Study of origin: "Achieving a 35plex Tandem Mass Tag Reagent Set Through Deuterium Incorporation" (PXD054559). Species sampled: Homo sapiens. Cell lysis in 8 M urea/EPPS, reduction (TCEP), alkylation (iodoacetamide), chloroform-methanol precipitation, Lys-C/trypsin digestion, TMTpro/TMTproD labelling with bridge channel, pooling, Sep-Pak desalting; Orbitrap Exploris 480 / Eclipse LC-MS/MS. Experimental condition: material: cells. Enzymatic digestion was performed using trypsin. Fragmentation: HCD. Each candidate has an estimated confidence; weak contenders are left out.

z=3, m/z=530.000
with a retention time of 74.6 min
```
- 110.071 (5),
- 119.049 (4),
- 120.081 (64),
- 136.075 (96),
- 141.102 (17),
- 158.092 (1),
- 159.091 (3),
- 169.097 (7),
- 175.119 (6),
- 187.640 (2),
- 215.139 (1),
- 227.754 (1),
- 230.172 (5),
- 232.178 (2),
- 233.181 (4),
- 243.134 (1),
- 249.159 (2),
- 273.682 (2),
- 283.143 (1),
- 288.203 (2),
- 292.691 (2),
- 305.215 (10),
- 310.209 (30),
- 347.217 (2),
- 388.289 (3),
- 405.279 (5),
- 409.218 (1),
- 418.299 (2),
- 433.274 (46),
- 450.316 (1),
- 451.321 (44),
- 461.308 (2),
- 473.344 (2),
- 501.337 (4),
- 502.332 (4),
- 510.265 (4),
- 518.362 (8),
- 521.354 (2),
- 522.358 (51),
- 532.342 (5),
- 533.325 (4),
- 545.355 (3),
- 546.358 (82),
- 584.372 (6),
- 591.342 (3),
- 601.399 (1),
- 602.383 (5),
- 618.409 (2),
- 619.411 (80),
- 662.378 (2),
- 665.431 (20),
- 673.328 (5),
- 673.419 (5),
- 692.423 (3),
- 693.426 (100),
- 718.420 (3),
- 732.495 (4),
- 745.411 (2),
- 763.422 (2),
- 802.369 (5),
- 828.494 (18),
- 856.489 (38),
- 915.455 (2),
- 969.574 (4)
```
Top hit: [TMTpro]-QLFYLPAK[TMTpro] (confidence 99%)
Elemental formula: C65[13C]14H124N12[15N]4O17 | Monoisotopic mass: 1586.9681 Da | Share of listed intensity explained: 85% | Bonds covered: 7 of 7 | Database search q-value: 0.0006 | Protein match: Mortality factor 4-like protein 1 (MORF4L1, Q9UBU8) | Precursor neutral mass: 1586.978 Da
What each peak is:
  120.081 Imm-F
  136.075 Imm-Y
  141.102 internal-PA-CO
  169.097 internal-PA
  305.215 cleaved tag
  310.209 y_3(2+)
  405.279 a_1
  433.274 b_1
  451.321 y_1
  518.362 a_2
  522.358 y_2
  546.358 b_2
  601.399 y_3-H2O
  602.383 y_3-NH3
  619.411 y_3
  665.431 a_3
  693.426 b_3
  732.495 y_4
  828.494 a_4
  856.489 b_4
  969.574 b_5